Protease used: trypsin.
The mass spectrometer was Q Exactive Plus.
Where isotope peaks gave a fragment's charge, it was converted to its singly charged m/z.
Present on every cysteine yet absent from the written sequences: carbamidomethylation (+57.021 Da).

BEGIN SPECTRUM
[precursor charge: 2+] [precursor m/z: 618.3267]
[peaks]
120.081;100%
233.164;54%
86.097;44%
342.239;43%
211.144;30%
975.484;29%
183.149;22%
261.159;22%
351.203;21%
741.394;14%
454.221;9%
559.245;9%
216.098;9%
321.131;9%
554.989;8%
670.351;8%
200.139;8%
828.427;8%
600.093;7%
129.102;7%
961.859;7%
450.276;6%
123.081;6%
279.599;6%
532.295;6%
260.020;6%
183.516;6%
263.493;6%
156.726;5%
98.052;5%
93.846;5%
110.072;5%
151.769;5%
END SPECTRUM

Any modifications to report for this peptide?
No, none.

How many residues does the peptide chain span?
The peptide has 11 residues.

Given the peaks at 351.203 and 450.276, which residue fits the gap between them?
For a gap of 99.073, the match is valine (V), with residue mass 99.068.

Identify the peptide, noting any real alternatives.
FLFSAGYVFGK
Estimated probability: 99%

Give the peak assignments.
120.081 is immonium F, 233.164 is a2, 86.097 is immonium L/I, 975.484 is y9, 261.159 is b2, 351.203 is y3, 741.394 is y7, 216.098 is int(SAG), 670.351 is y6, 828.427 is y8, 129.102 is y1-H2O, 450.276 is y4

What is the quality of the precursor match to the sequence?
Compared with the calculated m/z (618.3266), the error amounts to +0.2 ppm.

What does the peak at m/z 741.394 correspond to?
The peak at m/z 741.394 comes from y7, that is, the last 7 residues (AGYVFGK), charge 1+.